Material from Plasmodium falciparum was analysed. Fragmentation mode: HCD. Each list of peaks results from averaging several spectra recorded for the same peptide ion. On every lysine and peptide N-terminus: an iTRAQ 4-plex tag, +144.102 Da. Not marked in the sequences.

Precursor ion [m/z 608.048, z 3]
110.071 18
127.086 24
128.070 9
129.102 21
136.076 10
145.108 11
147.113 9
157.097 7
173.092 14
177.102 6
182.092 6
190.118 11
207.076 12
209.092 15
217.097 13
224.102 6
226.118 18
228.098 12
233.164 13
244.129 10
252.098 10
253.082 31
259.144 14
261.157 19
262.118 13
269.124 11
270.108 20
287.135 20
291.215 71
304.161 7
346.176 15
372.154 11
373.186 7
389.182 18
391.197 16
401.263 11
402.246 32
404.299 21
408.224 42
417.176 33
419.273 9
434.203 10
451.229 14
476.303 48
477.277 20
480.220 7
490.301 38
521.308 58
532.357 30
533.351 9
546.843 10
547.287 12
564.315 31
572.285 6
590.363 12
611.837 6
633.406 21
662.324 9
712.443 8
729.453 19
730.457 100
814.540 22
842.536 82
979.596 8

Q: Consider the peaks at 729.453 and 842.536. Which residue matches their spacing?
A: The residue matching the gap of 113.083 is leucine or isoleucine (L/I), residue mass 113.084.

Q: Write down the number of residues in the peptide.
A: The peptide has 13 residues.

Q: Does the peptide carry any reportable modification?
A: None.

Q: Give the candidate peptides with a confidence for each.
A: LRFPALHLPTLQK
Confidence in the match: 0.99
Could also be: -

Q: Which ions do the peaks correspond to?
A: 110.071 Imm-H, 145.108 cleaved tag, 291.215 y1, 401.263 y2-H2O, 402.246 y2-NH3, 419.273 y2, 490.301 b7++, 532.357 y3, 533.351 y3 iso1, 546.843 b8++, 633.406 y4, 729.453 b5, 730.457 y5, 814.540 a6, 842.536 b6, 979.596 b7

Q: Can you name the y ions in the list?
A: y1, y2, y3, y4 and y5.